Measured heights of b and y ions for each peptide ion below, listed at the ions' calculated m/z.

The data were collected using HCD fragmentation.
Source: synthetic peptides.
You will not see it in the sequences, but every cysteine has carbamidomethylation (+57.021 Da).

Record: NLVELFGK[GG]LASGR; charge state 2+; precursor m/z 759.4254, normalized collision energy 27
175.119|0.18(y1) 228.134|0.41(b2) 232.140|0.18(y2) 319.172|0.37(y3) 327.203|0.43(b3)
390.210|0.18(y4) 456.245|0.32(b4) 503.294|0.27(y5) 569.329|0.23(b5) 645.862|0.29(y11++)
702.404|0.18(y12++) 802.453|0.72(y7) 949.521|0.85(y8) 1062.605|0.45(y9) 1128.641|0.14(b9)
1191.648|1.00(y10) 1290.716|0.32(y11)

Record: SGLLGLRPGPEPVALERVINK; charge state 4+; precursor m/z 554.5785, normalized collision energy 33
145.061|0.09(b2) 147.113|0.10(y1) 258.145|0.51(b3) 261.156|0.15(y2) 315.208|0.03(y5++)
371.229|0.03(b4) 374.240|0.03(y3) 380.236|0.01(y10+++) 428.250|0.01(b5) 436.272|0.04(y7++)
471.790|0.07(y8++) 473.308|0.02(y4) 506.959|0.01(y14+++) 521.324|0.02(y9++) 558.993|0.03(y15+++)
569.851|0.31(y10++) 596.688|0.08(y16+++) 615.695|1.00(y17+++) 629.409|0.03(y5) 653.390|0.74(y18+++)
691.084|0.06(y19+++) 710.092|0.04(y20+++) 711.409|0.02(y13++) 758.452|0.10(y6) 759.936|0.09(y14++)
871.536|0.15(y7) 894.528|0.01(y16++) 923.039|0.08(y17++) 942.573|0.32(y8) 979.581|0.02(y18++)
1041.641|0.06(y9) 1138.694|0.08(y10)

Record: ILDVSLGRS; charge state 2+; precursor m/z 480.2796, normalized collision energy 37
106.050|0.07(y1) 227.175|0.16(b2) 262.151|0.02(y2) 319.172|0.06(y3) 342.202|0.15(b3)
432.257|0.13(y4) 519.289|0.36(y5) 618.357|0.50(y6) 733.384|1.00(y7) 846.468|0.31(y8)

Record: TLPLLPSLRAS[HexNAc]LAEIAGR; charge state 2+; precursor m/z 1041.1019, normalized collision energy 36
175.119|0.48(y1) 215.139|0.21(b2) 232.140|0.09(y2) 303.178|0.16(y3) 312.192|0.44(b3)
416.262|0.60(y4) 425.276|0.22(b4) 772.426|0.40(y13++) 828.968|0.17(y14++) 925.535|0.12(b16++)
934.036|1.00(y16++) 1090.574|0.15(y9) 1536.900|0.12(b13) 1543.844|0.17(y13)

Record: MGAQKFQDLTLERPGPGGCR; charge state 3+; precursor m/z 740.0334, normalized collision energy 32
175.119|0.06(y1) 189.069|0.11(b2) 260.106|0.11(b3) 350.663|0.04(y7++) 388.165|0.14(b4)
428.714|0.07(y8++) 493.235|0.03(y9++) 516.260|0.03(b5) 549.777|0.03(y10++) 600.301|0.09(y11++)
656.843|0.39(y12++) 663.328|0.07(b6) 700.320|0.17(y7) 714.357|0.16(y13++) 778.386|0.42(y14++)
791.387|0.04(b7) 851.920|1.00(y15++) 906.414|0.07(b8) 915.968|0.49(y16++) 979.997|0.08(y17++)
1015.515|0.04(y18++) 1044.026|0.06(y19++)

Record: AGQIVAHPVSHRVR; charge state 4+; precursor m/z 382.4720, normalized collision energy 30
129.066|0.19(b2) 175.119|0.06(y1) 257.124|0.04(b3) 284.172|0.06(y7+++) 327.693|0.03(y5++)
329.858|0.14(y8+++) 353.537|0.05(y9+++) 377.228|0.06(y6++) 386.560|0.10(y10+++) 424.255|0.05(y11+++)
425.754|1.00(y7++) 466.941|0.02(y12+++) 485.948|0.02(y13+++) 494.283|0.28(y8++) 529.802|0.51(y9++)
567.347|0.02(y4) 579.336|0.51(y10++) 635.878|0.19(y11++) 753.448|0.02(y6) 850.501|0.11(y7)